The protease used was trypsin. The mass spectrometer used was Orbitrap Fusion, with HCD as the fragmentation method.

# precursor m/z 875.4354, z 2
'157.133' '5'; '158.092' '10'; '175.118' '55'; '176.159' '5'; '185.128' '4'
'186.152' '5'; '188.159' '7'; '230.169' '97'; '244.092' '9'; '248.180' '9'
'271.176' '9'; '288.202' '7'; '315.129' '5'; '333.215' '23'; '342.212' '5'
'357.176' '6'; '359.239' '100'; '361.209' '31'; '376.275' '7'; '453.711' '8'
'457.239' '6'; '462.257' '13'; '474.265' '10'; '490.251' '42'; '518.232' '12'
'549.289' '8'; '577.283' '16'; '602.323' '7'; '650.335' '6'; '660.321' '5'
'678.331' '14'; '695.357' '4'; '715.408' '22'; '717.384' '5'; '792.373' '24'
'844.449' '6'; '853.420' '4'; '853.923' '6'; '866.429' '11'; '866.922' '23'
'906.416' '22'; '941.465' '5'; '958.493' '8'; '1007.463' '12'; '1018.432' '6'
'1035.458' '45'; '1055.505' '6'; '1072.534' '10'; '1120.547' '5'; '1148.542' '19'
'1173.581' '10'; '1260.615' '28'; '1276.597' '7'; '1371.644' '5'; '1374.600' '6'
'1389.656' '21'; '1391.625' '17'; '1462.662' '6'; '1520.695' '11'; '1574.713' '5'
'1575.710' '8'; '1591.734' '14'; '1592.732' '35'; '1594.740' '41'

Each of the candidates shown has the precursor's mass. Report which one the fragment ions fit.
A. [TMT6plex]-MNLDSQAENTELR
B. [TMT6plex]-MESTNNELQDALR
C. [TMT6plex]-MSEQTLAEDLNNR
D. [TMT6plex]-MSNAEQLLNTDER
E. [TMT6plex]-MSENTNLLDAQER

Answer: B ([TMT6plex]-MESTNNELQDALR). b and y ions matched in the spectrum: 5 for A, 23 for B, 5 for C, 3 for D and 9 for E.

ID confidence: 99%
Fragment ions: 175.12 is y1, 288.20 is y2, 359.24 is y3, 474.27 is y4, 602.32 is y5, 715.41 is y6, 844.45 is y7, 958.49 is y8, 1072.53 is y9, 1173.58 is y10, 1260.62 is y11, 1389.66 is y12, 361.21 is b1, 490.25 is b2, 577.28 is b3, 678.33 is b4, 792.37 is b5, 906.42 is b6, 1035.46 is b7, 1148.54 is b8, 1276.60 is b9, 1391.63 is b10, 1462.66 is b11, 158.09 is y1-NH3, 271.18 is y2-NH3, 342.21 is y3-NH3, 457.24 is y4-NH3, 941.47 is y8-NH3, 1055.51 is y9-NH3, 1371.64 is y12-H2O, 660.32 is b4-H2O, 1018.43 is b7-NH3, 1374.60 is b10-NH3, 333.22 is a1, 462.26 is a2, 549.29 is a3, 650.34 is a4, 1007.46 is a7, 1120.55 is a8, 866.43 is p-H2O^2+, 866.92 is p-NH3^2+, 157.13 is int. AL-CO, 185.13 is int. AL, 244.09 is int. NE, 315.13 is int. QDA, 357.18 is int. NEL, 230.17 is tag ion